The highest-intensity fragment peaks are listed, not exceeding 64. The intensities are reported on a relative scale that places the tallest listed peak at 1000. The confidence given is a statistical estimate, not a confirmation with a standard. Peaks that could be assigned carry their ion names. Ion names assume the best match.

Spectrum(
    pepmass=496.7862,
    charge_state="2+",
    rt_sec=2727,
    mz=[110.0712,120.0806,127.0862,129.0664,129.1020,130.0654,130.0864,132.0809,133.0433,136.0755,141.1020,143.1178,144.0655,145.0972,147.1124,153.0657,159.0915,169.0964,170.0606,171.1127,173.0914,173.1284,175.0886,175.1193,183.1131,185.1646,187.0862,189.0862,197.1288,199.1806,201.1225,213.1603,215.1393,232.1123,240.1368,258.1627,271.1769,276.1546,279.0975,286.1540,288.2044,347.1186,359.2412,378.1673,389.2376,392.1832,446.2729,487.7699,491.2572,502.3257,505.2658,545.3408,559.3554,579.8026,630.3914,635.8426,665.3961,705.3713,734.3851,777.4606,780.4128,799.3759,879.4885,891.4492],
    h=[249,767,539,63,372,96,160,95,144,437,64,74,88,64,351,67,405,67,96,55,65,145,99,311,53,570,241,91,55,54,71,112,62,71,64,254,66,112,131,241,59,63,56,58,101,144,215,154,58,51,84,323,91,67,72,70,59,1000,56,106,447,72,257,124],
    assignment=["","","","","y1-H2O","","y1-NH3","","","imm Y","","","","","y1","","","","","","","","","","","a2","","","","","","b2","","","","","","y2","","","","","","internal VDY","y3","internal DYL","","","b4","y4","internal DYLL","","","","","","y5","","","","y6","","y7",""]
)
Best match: IVDYLLEK 0.50 or LVDYILEK 0.50
Measured neutral mass: 991.558 Da
Apparently also in the isolation window: VWC(+57.02)VASLR [z=2] - y1 175.1193, b2 286.1540, y2 288.2044, y4 446.2729, y5 545.3408, y6 705.3713, y7 891.4492

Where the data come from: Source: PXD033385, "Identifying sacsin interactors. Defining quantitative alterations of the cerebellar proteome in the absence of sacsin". Species listed for the study: Homo sapiens and Mus musculus. Proteins were digested with trypsin. Fragment ions were generated by HCD.